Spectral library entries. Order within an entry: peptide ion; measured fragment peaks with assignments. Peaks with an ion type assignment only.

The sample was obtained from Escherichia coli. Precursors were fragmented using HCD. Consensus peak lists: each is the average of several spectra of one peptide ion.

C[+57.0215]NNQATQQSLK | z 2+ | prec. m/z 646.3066
129.102   377 <y1-18>
130.086   210 <y1-17>
133.043   813 <a1>
147.113   464 <y1>
230.114   95 <internal TQ>
242.187   80 <y2-18>
243.107   138 <internal NQ>
257.070   172 <b2-18>
258.055   456 <b2-17>
260.197   178 <y2>
275.081   715 <b2>
347.229   460 <y3>
371.115   78 <b3-18>
372.096   496 <b3-17>
389.122   444 <b3>
457.276   73 <y4-18>
458.260   193 <y4-17>
475.288   363 <y4>
500.155   196 <b4-17>
517.182   125 <b4>
571.197   127 <b5-17>
586.321   266 <y5-17>
603.348   296 <y5>
704.393   979 <y6>
757.419   113 <y7-18>
775.431   1000 <y7>
886.467   290 <y8-17>
903.490   202 <y8>
1000.514   168 <y9-17>
1017.531   499 <y9>
Reliability: very high

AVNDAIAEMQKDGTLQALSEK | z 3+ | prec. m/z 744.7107
171.112   712 <b2>
201.087   106 <internal AE>
202.081   70 <internal ND-28>
214.118   75 <internal VN>
230.077   446 <internal ND>
258.144   83 <y2-18>
260.106   140 <internal MQ>
276.155   108 <y2>
285.155   150 <b3>
300.154   74 <internal DAI>
301.114   729 <internal NDA>
314.170   89 <internal IAE>
329.145   74 <internal VND>
363.187   474 <y3>
383.154   172 <b4-17>
400.181   197 <b4>
414.197   192 <internal NDAI>
454.190   99 <b5-17>
460.185   75 <internal AEMQ>
471.220   196 <b5>
476.271   211 <y4>
547.309   277 <y5>
584.301   72 <b6>
595.325   112 <y11^2>
650.844   100 <y12-17^2>
675.367   182 <y6>
724.873   217 <y13^2>
780.390   103 <y14-18^2>
788.456   120 <y7>
789.391   227 <y14^2>
815.908   87 <y15-18^2>
816.401   155 <y15-17^2>
824.913   936 <y15^2>
881.455   592 <y16^2>
889.504   145 <y8>
916.973   446 <y17^2>
946.519   424 <y9>
1022.507   102 <y19-18^2>
1022.999   245 <y19-17^2>
1031.509   1000 <y19^2>
1061.546   760 <y10>
1189.641   322 <y11>
1300.675   80 <y12-17>
1317.702   129 <y12>
1448.739   134 <y13>
1577.783   79 <y14>
1648.822   124 <y15>
Reliability: very high

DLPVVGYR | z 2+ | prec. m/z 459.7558
70.066   1000 <imm(P)>
72.081   542 <imm(V)>
86.097   464 <imm(L/I)>
88.040   51 <a1>
136.076   106 <imm(Y)>
158.092   32 <y1-17>
169.133   660 <internal PV-28>
175.119   161 <y1>
197.128   369 <internal PV>
201.123   866 <a2>
229.118   104 <b2>
296.196   39 <internal PVV>
326.170   25 <b3>
338.182   35 <y2>
345.700   167 <y6^2>
395.203   203 <y3>
477.243   44 <y4-17>
494.272   635 <y4>
593.340   186 <y5>
690.393   198 <y6>
Reliability: very high

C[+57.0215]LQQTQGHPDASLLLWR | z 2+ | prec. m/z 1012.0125
133.043   41 <a1>
175.119   206 <y1>
246.127   255 <a2>
257.124   60 <internal QQ>
274.122   176 <b2>
361.197   105 <y2>
402.180   168 <b3>
474.283   106 <y3>
530.240   68 <b4>
587.366   64 <y4>
631.288   62 <b5>
747.397   58 <y13^2>
787.477   73 <y6>
858.526   267 <y7>
866.454   57 <y15-18^2>
866.944   146 <y15-17^2>
925.434   158 <a8>
936.400   63 <b8-17>
953.428   180 <b8>
973.546   42 <y8>
1003.003   78 <precursor-18^2>
1003.505   187 <precursor-17^2>
1070.599   1000 <y9>
1207.657   146 <y10>
1264.679   276 <y11>
1375.712   70 <y12-17>
1392.731   80 <y12>
1493.790   157 <y13>
1494.773   108 <y13+i>
Reliability: very high